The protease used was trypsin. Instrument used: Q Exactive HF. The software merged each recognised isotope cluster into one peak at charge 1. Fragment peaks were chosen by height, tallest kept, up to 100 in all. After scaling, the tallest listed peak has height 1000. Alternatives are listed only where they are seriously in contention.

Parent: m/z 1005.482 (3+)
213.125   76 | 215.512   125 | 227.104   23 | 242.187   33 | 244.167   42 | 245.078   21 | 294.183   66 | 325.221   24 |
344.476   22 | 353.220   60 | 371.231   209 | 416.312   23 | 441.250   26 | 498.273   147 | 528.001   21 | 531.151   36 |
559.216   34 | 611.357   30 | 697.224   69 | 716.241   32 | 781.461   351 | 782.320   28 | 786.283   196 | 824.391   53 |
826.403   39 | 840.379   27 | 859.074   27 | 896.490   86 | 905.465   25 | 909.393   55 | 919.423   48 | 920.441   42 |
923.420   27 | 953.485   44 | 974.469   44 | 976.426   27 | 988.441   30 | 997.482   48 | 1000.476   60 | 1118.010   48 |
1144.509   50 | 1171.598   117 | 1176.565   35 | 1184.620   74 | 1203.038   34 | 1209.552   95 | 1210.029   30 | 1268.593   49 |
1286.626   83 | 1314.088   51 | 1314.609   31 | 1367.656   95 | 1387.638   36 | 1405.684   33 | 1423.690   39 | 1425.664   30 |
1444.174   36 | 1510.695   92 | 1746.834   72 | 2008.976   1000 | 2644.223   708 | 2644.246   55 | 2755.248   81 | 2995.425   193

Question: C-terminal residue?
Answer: K = lysine.

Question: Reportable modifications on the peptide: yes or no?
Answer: Yes, the peptide is modified: deamidation on N20.

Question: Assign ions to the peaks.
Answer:
mz,ion
294.183,y(2) +FK
441.250,y(3) +F
498.273,y(4) +G
611.357,y(5) +I
781.461,y(7) +GL
896.490,y(8) +N(+0.98)
1171.598,y(11) +SST
1286.626,y(12) +D
1423.690,y(13) +H
1510.695,y(14) +S
824.391,y(15)++ +H
1746.834,y(16) +V
1209.552,y(22)++
2644.223,y(24) +PE
242.187,b(2) +KI
371.231,b(3) +E
953.485,b(8)
1268.593,b(11) +DAE
1367.656,b(12) +V
1405.684,y(13)-H2O
1144.509,y(21)-NH3++
1314.088,y(24)-NH3++
2755.248,y(25)-H2O
353.220,b(3)-H2O
1425.664,b(26)-H2O++
227.104,int. EP

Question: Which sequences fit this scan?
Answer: KIEPELQDDAEVHSHDSSTN(+0.98)GLIGFFK
Est. probability: 0.99

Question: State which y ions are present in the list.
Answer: y2, y3, y4, y5, y7, y8, y11, y12, y13, y14, y15, y16, y22 and y24.